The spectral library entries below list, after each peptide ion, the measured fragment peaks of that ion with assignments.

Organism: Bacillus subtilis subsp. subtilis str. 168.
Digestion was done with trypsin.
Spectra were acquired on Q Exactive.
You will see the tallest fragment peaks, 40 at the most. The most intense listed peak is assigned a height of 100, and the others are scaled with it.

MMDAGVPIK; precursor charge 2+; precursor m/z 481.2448
	101.071;16
	104.053;71 immonium M
	110.071;25
	120.081;13
	129.102;14 y1-H2O
	130.086;14 y1-NH3
	136.076;28
	142.068;22
	145.061;11
	147.113;25 y1
	148.043;16
	150.988;57
	155.082;12
	167.093;11
	173.056;12
	178.061;12
	183.076;11
	183.149;20
	187.090;74
	193.132;14
	195.088;59
	210.291;26
	211.144;23
	223.010;12
	224.041;42
	233.127;15
	235.094;52 a2
	240.036;67
	244.093;13 DAG internal
	308.171;19
	355.125;33
	357.250;100 y3
	358.152;12
	436.237;18
	471.313;12
	493.248;12
	510.266;20
	535.307;19
	699.405;43 y7
	830.445;28 y8
How sure: 98%